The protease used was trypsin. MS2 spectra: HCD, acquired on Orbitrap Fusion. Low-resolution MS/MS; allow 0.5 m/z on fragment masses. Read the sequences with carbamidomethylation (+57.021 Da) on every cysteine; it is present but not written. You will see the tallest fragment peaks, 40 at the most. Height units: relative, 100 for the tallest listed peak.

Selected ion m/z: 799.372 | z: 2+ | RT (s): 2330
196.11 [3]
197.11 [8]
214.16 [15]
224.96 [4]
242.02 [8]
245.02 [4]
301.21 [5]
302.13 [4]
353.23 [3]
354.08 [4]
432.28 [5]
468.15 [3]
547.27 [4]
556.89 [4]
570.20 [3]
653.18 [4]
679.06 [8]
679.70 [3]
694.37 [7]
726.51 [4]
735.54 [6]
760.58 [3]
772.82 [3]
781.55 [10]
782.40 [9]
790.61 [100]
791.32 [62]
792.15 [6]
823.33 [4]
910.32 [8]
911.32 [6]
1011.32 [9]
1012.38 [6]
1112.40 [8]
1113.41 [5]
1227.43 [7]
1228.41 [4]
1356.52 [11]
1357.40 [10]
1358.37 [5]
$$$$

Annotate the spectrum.
- y(3)+ +REK, 432.28
- y(4)+ +D, 547.27
- y(5)+ +F, 694.37
- y(6)+ +E, 823.33
- y(7)+ +S, 910.32
- y(8)+ +T, 1011.32
- y(9)+ +T, 1112.40
- y(9)++, 556.89
- y(10)+ +D, 1227.43
- y(11)+ +E, 1356.52
- y(11)++, 679.06
- b(2)+ +QI, 242.02
- b(2)-NH3+, 224.96
- b(3)-NH3+, 354.08
- b(4)-H2O+, 468.15
- b(5)-NH3+, 570.20
- a(2)+, 214.16
- parent-H2O++, 790.61
- parent-NH3++, 791.32
- y(8)+ isotope, 1012.38
- y(9)+ isotope, 1113.41
- y(10)+ isotope, 1228.41
- y(11)+ isotope, 1357.40

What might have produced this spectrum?
QIEDTTSEFDREK - 99%